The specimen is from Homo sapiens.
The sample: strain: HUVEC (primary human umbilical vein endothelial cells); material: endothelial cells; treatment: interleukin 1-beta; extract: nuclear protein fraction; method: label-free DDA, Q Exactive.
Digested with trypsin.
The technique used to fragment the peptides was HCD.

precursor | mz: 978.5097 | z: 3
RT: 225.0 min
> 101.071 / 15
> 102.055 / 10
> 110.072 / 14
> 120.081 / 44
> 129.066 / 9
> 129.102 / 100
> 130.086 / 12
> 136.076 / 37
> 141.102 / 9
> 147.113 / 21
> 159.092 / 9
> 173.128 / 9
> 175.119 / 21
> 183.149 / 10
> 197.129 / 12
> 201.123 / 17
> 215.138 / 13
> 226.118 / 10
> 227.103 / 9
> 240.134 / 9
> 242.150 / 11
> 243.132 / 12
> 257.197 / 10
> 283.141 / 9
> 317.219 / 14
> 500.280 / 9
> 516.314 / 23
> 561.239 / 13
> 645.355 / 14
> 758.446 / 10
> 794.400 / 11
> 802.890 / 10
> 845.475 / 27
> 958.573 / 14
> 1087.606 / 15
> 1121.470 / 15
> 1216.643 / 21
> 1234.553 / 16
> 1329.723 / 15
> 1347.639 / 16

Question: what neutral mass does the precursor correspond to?
Evaluating 3 × (m/z − 1.00728) gives 2932.507 Da.

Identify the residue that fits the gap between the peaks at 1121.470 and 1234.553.
Gap of 113.083 observed, consistent with residue mass 113.084 for leucine or isoleucine (L/I).

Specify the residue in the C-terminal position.
That is lysine (K).

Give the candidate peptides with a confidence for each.
KKQDFDEDDILKELEELSLEAQGIK (0.99)

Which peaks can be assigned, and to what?
m/z 147.113: y1+
m/z 317.219: y3+
m/z 516.314: y5+
m/z 645.355: y6+
m/z 758.446: y7+
m/z 845.475: y8+
m/z 958.573: y9+
m/z 1087.606: y10+
m/z 1216.643: y11+
m/z 1329.723: y12+
m/z 257.197: b2+
m/z 129.102: b2++
m/z 500.280: b4+
m/z 1121.470: b9+
m/z 561.239: b9++
m/z 1234.553: b10+
m/z 1347.639: b11+
m/z 802.890: b13++
m/z 130.086: y1-NH3+
m/z 173.128: LS-CO internal
m/z 201.123: LS internal
m/z 215.138: EL-CO internal
m/z 243.132: EL internal
m/z 101.071: Imm-Q
m/z 102.055: Imm-E
m/z 120.081: Imm-F

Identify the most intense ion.
The identity of the m/z 129.102 peak is b2++: the first 2 residues (KK), charge 2+.

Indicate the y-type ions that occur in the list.
y1, y3, y5, y6, y7, y8, y9, y10, y11 and y12.